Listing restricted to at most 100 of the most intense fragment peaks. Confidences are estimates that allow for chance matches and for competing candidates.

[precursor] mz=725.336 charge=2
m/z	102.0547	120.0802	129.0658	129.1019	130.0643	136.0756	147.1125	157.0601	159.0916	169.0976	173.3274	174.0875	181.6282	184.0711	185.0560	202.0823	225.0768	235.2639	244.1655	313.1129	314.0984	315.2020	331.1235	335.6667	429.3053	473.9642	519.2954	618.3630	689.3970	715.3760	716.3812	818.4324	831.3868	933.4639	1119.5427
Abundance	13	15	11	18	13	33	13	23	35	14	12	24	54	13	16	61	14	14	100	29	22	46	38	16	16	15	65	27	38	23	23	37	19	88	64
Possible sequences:
  NSEWDEAVGFAPK 0.99
Monoisotopic mass: 1448.6572 Da | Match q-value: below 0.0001 | Order not shown by the fragments: N1-S2, G9-F10
Peak assignments: y2 244.17 | y9 933.46 | y5 519.30 | y10 1119.54 | b2 202.08 | y3 315.20 | b3 331.12 | y7 689.40 | y8 818.43 | imm W 159.09 | b3-H2O 313.11 | y6 618.36 | a2 174.09 | b3-NH3 314.10 | y1-H2O 129.10 | b2-NH3 185.06 | imm F 120.08 | int AP 169.10 | b2-H2O 184.07 | imm E 102.05 | y1 147.11

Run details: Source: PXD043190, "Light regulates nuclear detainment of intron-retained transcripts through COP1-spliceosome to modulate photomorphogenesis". The sample derives from Arabidopsis thaliana. Recorded for this sample: genotype: DCS2 overexpression (YFP tag); treatment: immunoprecipitation bait DCS2 (YFP tag). For digestion, trypsin was used. Measured on Orbitrap Fusion (HCD).